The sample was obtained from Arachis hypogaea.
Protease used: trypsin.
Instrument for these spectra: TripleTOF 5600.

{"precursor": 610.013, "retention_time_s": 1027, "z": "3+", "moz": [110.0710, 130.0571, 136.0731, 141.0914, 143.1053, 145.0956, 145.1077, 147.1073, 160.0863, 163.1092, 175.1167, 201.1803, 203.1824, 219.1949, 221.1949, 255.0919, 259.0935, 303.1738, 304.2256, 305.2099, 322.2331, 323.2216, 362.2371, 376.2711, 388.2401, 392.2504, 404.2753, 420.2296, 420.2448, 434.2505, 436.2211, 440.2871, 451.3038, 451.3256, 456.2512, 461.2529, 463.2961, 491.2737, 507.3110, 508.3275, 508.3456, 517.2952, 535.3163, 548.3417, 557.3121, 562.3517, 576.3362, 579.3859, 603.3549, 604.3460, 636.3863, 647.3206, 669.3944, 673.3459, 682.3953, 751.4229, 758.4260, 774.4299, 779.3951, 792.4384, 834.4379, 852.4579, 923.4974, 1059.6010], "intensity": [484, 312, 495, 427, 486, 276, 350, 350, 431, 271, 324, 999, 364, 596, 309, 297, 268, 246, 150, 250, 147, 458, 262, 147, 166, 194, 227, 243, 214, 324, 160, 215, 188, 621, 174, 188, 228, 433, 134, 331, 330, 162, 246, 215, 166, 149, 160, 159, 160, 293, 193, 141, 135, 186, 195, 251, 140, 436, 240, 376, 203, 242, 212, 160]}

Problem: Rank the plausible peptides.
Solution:
  (itraq8)-DAISTLATN(deam)GAGK(itraq8), 0.99

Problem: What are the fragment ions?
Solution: 305.2099 [intact tag]; 392.2504 [a1+]; 420.2448 [b1+]; 451.3256 [y1+]; 491.2737 [b2+]; 508.3456 [y2+]; 562.3517 [y3-NH3+]; 579.3859 [y3+]; 604.3460 [prec-NH3+++]; 636.3863 [y4+]; 669.3944 [y11++]; 751.4229 [y5+]; 774.4299 [b5-H2O+]; 792.4384 [b5+]; 852.4579 [y6+]; 923.4974 [y7+]; 1059.6010 [b8-H2O+]

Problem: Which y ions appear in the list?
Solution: y1, y2, y3, y4, y5, y6, y7 and y11.

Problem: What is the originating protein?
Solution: FAS1 domain-containing protein (Ahy_A04g018545, A0A445DDZ5), residues 268 to 280; number of other genes with the same peptide: 1.